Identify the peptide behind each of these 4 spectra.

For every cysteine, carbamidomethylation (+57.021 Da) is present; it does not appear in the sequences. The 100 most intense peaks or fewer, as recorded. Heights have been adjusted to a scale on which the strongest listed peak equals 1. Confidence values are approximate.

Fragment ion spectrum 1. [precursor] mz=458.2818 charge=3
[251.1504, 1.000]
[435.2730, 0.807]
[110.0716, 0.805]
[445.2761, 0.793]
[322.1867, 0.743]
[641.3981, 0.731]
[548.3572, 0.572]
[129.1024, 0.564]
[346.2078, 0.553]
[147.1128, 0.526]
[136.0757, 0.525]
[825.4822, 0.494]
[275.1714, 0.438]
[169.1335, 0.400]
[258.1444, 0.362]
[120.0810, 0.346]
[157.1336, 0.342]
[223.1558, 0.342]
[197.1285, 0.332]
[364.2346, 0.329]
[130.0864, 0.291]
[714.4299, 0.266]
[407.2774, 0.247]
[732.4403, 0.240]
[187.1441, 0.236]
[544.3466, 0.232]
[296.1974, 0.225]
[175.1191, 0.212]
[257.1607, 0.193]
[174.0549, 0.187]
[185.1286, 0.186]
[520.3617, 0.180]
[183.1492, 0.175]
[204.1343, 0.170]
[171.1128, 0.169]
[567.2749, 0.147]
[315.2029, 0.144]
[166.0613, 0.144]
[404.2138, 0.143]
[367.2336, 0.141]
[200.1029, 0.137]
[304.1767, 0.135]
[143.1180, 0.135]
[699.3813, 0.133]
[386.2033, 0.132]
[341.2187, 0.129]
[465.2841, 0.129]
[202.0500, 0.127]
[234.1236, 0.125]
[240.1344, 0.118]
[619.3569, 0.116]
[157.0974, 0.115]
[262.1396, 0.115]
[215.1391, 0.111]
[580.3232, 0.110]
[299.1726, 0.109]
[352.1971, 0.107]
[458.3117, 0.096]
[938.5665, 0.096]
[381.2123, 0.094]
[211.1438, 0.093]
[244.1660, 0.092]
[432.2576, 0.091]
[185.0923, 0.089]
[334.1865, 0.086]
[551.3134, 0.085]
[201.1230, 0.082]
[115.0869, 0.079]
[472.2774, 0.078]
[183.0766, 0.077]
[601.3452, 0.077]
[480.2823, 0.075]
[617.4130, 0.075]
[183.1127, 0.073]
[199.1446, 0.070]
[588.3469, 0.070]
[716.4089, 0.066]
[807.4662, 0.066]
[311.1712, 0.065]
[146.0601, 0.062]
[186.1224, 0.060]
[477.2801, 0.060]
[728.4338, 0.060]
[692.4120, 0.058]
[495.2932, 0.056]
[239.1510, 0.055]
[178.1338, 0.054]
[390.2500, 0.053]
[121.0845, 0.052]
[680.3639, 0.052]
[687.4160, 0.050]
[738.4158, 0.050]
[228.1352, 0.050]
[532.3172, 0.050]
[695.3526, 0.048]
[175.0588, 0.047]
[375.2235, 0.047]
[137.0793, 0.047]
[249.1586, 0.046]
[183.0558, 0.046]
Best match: IAIHLPSPVVAQK
Estimated probability: 95%
Next best: -
Modifications: none
Cleavages seen: 10 of 12
Peptide ends: one end was not made by the enzyme
Labelled peaks: 435.2730 -> b4, 110.0716 -> imm. H, 445.2761 -> y4, 322.1867 -> AIH internal, 641.3981 -> y6, 548.3572 -> b5, 129.1024 -> y1-H2O, 346.2078 -> y3, 147.1128 -> y1, 825.4822 -> y8, 275.1714 -> y2, 258.1444 -> y2-NH3, 157.1336 -> a2, 364.2346 -> IHL internal, 130.0864 -> y1-NH3, 714.4299 -> b7-H2O, 407.2774 -> a4, 732.4403 -> b7, 544.3466 -> y5, 296.1974 -> PVV internal, 257.1607 -> y2-H2O, 185.1286 -> b2, 520.3617 -> a5, 367.2336 -> PVVA internal, 299.1726 -> VAQ internal, 938.5665 -> y9, 381.2123 -> PSPV internal, 480.2823 -> PSPVV internal, 807.4662 -> y8-H2O, 728.4338 -> y7, 495.2932 -> PVVAQ internal

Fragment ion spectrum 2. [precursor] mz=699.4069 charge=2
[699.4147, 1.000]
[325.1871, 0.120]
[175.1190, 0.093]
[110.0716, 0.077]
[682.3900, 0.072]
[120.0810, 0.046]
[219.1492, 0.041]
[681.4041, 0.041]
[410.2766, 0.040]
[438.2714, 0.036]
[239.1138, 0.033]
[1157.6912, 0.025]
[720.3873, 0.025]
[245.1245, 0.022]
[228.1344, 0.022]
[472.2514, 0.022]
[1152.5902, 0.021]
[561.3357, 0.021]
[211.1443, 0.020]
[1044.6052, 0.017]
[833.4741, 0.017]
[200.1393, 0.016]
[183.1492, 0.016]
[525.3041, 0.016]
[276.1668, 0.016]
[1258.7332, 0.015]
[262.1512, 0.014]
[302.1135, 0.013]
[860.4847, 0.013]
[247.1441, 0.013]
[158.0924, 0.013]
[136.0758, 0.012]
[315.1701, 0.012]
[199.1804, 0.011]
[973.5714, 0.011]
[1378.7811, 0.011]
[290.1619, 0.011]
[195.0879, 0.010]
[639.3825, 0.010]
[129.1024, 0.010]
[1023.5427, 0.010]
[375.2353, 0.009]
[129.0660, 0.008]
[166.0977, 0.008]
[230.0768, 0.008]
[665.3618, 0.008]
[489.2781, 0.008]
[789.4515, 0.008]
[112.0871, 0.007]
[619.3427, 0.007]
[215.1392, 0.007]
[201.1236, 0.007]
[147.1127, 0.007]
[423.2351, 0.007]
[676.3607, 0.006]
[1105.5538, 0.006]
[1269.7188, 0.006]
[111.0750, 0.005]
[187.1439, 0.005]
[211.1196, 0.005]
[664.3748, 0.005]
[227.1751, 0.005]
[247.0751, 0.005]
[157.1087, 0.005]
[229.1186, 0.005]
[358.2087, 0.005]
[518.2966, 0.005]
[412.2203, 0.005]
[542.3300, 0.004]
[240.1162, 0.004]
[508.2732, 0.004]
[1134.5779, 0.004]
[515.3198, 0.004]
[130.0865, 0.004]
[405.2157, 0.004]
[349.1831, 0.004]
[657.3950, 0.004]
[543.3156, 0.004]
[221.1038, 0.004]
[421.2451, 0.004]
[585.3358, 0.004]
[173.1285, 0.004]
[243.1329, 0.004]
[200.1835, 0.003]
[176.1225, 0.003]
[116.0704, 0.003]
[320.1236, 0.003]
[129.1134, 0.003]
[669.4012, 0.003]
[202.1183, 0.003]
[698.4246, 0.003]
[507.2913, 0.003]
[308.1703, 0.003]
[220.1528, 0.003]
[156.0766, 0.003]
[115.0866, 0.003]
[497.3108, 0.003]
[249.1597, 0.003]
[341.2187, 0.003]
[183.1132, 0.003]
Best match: HTLALALDLVSSR via the M+2 peak
Estimated probability: 99%
Next best: -
Modifications: none
Cleavages seen: 11 of 12
Labelled peaks: 175.1190 -> y1, 110.0716 -> imm. H, 239.1138 -> b2, 1157.6912 -> y11, 245.1245 -> y2-NH3, 561.3357 -> y5, 1044.6052 -> y10, 1258.7332 -> y12, 262.1512 -> y2, 860.4847 -> y8, 158.0924 -> y1-NH3, 973.5714 -> y9, 789.4515 -> y7, 112.0871 -> imm. R-NH3, 423.2351 -> b4, 676.3607 -> y6, 111.0750 -> imm. H iso1, 211.1196 -> a2, 157.1087 -> y1-H2O, 240.1162 -> b2 iso1, 349.1831 -> y3, 221.1038 -> b2-H2O, 176.1225 -> y1 iso1, 129.1134 -> imm. R

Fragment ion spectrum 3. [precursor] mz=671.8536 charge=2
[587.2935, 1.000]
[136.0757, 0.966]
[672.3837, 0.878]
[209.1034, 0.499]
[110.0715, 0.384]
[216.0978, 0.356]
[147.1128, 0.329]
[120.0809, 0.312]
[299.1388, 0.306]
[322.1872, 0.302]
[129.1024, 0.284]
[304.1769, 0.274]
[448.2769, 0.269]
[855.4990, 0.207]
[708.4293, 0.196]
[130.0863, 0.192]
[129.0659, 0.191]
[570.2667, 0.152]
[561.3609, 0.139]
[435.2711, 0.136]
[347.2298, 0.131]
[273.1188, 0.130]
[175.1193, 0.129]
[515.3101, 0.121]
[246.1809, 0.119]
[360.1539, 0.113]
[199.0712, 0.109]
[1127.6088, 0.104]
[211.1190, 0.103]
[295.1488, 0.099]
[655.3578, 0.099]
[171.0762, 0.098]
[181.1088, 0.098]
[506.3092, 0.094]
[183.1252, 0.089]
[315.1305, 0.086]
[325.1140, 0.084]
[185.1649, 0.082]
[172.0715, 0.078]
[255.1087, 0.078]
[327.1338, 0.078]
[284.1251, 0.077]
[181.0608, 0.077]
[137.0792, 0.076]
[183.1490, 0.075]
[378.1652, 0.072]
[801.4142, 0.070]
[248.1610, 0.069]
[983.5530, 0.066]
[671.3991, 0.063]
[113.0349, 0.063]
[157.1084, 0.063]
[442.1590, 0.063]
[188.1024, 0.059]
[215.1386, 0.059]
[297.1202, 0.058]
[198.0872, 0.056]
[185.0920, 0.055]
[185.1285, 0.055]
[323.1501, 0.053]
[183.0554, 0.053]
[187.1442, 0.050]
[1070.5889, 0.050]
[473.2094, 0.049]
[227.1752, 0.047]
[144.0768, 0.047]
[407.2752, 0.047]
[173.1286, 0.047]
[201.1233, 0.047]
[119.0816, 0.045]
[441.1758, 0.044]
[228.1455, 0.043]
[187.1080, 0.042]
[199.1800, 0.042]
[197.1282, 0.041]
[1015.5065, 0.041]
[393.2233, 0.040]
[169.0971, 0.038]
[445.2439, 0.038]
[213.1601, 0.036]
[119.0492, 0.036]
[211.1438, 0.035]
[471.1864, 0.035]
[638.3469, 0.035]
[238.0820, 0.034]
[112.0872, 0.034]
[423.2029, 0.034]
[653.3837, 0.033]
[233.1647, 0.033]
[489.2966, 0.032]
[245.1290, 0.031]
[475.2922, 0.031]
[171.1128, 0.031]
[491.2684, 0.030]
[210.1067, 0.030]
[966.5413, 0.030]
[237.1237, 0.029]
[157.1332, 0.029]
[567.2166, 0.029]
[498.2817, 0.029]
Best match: TNGSQFFITTVK
Estimated probability: 99%
Next best: -
Modifications: none
Cleavages seen: 10 of 11
Peptide ends: one end was not made by the enzyme
Labelled peaks: 216.0978 -> b2, 147.1128 -> y1, 120.0809 -> imm. F, 129.1024 -> y1-H2O, 448.2769 -> y4, 855.4990 -> y7, 708.4293 -> y6, 130.0863 -> y1-NH3, 561.3609 -> y5, 347.2298 -> y3, 273.1188 -> b3, 246.1809 -> y2, 360.1539 -> b4, 199.0712 -> b2-NH3, 1127.6088 -> y10, 255.1087 -> b3-H2O, 983.5530 -> y8, 188.1024 -> a2, 198.0872 -> b2-H2O, 1070.5889 -> y9, 471.1864 -> b5-NH3, 423.2029 -> QFF internal

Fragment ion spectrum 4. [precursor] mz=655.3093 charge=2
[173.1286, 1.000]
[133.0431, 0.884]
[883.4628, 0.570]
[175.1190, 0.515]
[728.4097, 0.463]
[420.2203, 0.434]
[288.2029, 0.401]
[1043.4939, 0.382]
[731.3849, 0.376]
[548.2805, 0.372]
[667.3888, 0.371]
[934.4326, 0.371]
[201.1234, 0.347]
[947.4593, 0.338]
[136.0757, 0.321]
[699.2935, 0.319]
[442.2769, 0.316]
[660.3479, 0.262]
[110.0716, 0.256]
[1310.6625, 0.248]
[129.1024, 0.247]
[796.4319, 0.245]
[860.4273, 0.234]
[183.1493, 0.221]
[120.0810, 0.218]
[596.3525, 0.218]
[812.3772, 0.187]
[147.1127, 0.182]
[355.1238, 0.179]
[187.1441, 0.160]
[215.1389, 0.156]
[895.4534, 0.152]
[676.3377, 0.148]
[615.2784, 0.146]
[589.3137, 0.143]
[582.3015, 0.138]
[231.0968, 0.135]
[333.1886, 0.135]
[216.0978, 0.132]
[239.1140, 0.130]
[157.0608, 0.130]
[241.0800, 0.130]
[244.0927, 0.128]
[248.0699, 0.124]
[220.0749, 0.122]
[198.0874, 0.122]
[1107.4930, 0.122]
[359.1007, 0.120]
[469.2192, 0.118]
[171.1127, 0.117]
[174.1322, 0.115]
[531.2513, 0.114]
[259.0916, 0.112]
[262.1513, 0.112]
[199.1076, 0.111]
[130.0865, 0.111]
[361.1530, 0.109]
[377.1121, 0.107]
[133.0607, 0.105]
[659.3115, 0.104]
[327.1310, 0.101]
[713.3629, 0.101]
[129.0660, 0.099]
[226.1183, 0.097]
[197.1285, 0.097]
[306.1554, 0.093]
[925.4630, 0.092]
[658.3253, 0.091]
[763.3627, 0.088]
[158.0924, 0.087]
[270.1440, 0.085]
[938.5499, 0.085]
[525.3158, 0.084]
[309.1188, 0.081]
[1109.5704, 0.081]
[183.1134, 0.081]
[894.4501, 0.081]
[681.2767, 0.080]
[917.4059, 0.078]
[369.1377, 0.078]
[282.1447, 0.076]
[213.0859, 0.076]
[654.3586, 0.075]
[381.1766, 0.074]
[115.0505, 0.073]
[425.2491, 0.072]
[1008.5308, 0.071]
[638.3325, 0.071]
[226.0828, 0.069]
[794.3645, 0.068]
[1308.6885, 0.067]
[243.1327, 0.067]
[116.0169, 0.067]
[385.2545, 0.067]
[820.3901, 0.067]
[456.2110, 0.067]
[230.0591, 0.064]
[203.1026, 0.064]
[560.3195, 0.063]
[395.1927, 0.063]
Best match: SLCSEAAM(+15.99)GPIR via the M+2 peak
Estimated probability: 99%
Next best: -
Modifications: oxidation on M8
Cleavages seen: 10 of 11
Labelled peaks: 173.1286 -> a2, 133.0431 -> imm. C(cam), 883.4628 -> y9-CH4SO, 175.1190 -> y1, 288.2029 -> y2, 1043.4939 -> y10-CH4SO, 731.3849 -> y7, 667.3888 -> y7-CH4SO, 201.1234 -> b2, 947.4593 -> y9, 442.2769 -> y4, 660.3479 -> y6, 796.4319 -> y8-CH4SO, 860.4273 -> y8, 596.3525 -> y6-CH4SO, 589.3137 -> y5, 1107.4930 -> y10, 359.1007 -> CSE-H2O internal, 174.1322 -> a2 iso1, 361.1530 -> b3, 377.1121 -> CSE internal, 158.0924 -> y1-NH3, 525.3158 -> y5-CH4SO, 183.1134 -> b2-H2O, 425.2491 -> y4-NH3, 385.2545 -> y3

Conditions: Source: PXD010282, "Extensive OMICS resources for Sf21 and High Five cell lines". The study's record names Spodoptera frugiperda and Trichoplusia ni. Proteins were subjected to digestion with trypsin. Fragments with a clear isotope pattern were recalculated as singly charged ions.